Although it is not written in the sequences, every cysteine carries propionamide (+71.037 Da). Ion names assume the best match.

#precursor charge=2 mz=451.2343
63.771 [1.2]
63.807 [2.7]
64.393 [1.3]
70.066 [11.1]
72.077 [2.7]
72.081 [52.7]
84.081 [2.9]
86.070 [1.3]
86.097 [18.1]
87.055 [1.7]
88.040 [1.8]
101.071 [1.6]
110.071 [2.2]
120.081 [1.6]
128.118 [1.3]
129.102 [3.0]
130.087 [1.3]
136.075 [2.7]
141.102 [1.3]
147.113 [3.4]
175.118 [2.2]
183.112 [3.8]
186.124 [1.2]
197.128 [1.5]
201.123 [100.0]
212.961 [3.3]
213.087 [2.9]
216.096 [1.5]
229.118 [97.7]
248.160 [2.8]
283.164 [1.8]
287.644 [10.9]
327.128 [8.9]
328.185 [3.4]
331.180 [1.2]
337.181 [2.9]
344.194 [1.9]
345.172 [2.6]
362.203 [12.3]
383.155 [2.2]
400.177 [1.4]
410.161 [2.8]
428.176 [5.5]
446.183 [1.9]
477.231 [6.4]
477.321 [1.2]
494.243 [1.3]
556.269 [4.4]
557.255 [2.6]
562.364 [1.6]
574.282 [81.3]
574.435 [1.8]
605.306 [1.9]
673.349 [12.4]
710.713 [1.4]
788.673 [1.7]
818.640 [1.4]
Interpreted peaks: a2 (201.12), b2 (229.12), y5 (574.28), immonium V (72.08), immonium L/I (86.10), y6 (673.35), y3 (362.20), immonium P (70.07), y5 2+ (287.64), int. PDN (327.13), y4 (477.23), int. PDNT (428.18), y5-H2O (556.27), y1 (147.11), b3 (328.19), y1-H2O (129.10), y6 2+ (337.18), immonium K-NH3 (84.08), int. PD (213.09), y2 (248.16), y3-NH3 (345.17), y5-NH3 (557.26), y3-H2O (344.19), a1 (88.04), immonium N (87.06), int. VP (197.13), int. NT (216.10), y1-NH3 (130.09)
Possible identities:
- DLVPDNTK (confidence 0.99)
Mods: none
Cleavages seen: 6 of 7
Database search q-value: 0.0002
Source protein: RNA transcription, translation and transport factor protein (RTRAF, A0AAA9SEF9)
Protein positions: 120-127
Protein's organism: Bos taurus
Measured neutral mass: 900.454 Da

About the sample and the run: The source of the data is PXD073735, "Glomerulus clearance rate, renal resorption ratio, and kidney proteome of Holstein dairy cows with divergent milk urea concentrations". Material from Bos taurus was analysed. Sample details: strain: German Holstein; material: kidney cortex and medulla; medium: total mixed ration, 15% crude protein. Proteins were cut into peptides with trypsin. The mass spectrometer used for acquisition was Q Exactive HF.